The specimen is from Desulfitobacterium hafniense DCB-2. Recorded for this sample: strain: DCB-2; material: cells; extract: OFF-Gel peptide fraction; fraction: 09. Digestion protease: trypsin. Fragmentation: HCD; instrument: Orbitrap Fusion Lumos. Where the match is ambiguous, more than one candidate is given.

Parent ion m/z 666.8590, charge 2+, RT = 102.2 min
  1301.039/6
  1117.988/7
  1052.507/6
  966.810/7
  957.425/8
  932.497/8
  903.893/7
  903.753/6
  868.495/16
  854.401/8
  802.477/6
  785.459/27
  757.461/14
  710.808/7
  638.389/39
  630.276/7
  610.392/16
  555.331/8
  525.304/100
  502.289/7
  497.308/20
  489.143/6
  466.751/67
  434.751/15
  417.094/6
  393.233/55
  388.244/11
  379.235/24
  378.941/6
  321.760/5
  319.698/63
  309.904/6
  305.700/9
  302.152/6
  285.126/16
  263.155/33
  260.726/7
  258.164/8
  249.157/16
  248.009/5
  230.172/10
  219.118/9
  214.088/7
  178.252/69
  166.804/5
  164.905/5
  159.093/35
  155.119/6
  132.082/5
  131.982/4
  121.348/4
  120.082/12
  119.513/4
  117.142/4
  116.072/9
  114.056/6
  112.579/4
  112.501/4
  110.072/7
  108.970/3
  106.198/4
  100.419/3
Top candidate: [TMT6plex]-TGHLFM[Oxidation]VWP
Posterior probability: 0.99
Modified residues: a TMT 6/10/11-plex tag on the N-terminus and oxidation on M6
Monoisotopic mass: 1331.6899 Da
Mass error: +10.1 ppm
Explained intensity: 57%
Cleavages seen: 7 of 8
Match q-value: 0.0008
Protein: Prepilin-type N-terminal cleavage/methylation domain-containing protein (Dhaf_3553, B8FQB0)
Location: 163-171
Ion assignments: 110.072: immonium H | 116.072: y1 | 120.082: immonium F | 159.093: immonium W | 230.172: whole tag | 302.152: y2 | 319.698: b4^2 | 388.244: b2 | 393.233: b5^2 | 466.751: b6^2 | 497.308: a3 | 525.304: b3 | 610.392: a4 | 638.389: b4 | 757.461: a5 | 785.459: b5 | 868.495: b6-CH4SO | 932.497: b6